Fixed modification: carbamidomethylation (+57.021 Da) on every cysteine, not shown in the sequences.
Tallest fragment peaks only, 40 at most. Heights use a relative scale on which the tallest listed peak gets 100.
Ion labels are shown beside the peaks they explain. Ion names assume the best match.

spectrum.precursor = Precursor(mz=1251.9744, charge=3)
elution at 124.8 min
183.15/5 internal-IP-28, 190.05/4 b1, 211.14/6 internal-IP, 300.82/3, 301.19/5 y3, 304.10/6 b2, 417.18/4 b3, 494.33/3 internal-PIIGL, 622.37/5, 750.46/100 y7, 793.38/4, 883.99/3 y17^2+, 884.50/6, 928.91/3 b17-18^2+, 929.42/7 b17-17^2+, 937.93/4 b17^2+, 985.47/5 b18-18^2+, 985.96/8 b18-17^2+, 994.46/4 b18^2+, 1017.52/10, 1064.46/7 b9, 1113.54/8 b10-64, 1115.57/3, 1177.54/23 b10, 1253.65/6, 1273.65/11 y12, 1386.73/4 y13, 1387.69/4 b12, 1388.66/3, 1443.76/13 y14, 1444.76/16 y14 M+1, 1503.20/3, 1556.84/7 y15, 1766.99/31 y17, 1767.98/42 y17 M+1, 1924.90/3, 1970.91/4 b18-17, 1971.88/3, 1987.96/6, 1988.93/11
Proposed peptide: (+42.01)-M(+15.99)NLSTANHHIPLNDGNSIPIIGLGTYSDPRPVPGK
Match probability: 90%
Modifications: acetylation on the N-terminus and oxidation on M1
Chemical formula: C164H261N47O52S
Share of listed intensity explained: 83%
Cleavages seen: 14 of 34
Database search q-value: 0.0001
Protein match: Aldo-keto reductase family 1 member D1 (Akr1d1, P31210)
Location: 1-35
Measured neutral mass: 3752.901 Da

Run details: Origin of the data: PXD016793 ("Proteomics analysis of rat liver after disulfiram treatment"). Organism(s): Rattus norvegicus. Recorded for this sample: strain: Sprague-Dawley; material: liver; treatment: disulfiram; dose: 100 mg/kg body weight; medium: standard diet; time: 12 weeks. enzyme=trypsin. How were the spectra acquired? On Q Exactive, using HCD.